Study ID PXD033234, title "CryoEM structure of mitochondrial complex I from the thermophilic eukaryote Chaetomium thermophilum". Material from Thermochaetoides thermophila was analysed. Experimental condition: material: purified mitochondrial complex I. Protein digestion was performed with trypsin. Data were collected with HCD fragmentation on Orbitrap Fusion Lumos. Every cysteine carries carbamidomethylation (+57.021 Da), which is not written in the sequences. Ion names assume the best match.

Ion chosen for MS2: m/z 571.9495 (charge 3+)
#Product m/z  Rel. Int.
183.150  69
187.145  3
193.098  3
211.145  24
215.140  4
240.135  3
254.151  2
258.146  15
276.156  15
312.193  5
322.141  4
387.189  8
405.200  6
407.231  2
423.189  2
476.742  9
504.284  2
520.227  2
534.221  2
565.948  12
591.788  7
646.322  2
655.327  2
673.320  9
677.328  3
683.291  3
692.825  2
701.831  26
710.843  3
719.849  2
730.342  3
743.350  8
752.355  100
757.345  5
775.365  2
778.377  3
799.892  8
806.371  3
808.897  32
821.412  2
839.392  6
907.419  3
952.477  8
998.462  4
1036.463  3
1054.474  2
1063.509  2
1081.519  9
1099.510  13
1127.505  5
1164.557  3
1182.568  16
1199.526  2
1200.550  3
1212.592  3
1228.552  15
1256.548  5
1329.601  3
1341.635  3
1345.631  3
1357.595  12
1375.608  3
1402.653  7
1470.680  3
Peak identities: 183.150 a2, 187.145 internal LT-CO, 211.145 b2, 215.140 internal LT, 258.146 y2-H2O, 276.156 y2, 312.193 b3, 322.141 internal TGY, 387.189 y3-H2O, 405.200 y3, 423.189 internal TGYT, 476.742 y7^2+, 520.227 y4, 565.948 precursor-H2O^3+, 591.788 y9^2+, 646.322 b11-H2O^2+, 655.327 b11^2+, 673.320 y10^2+, 683.291 y5, 692.825 y11-H2O^2+, 701.831 y11^2+, 710.843 b12-H2O^2+, 719.849 b12^2+, 743.350 y12-H2O^2+, 752.355 y12^2+, 775.365 b13-H2O^2+, 799.892 y13-H2O^2+, 808.897 y13^2+, 839.392 y6, 952.477 y7, 1063.509 y8-H2O, 1081.519 y8, 1164.557 y9-H2O, 1182.568 y9, 1345.631 y10, 1402.653 y11
Best hit: PLTGYTEIRYDEEK - 99%
Mods: none
Theoretical neutral mass: 1712.8257 Da
Explained intensity: 79%
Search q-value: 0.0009
Protein's organism: Chaetomium thermophilum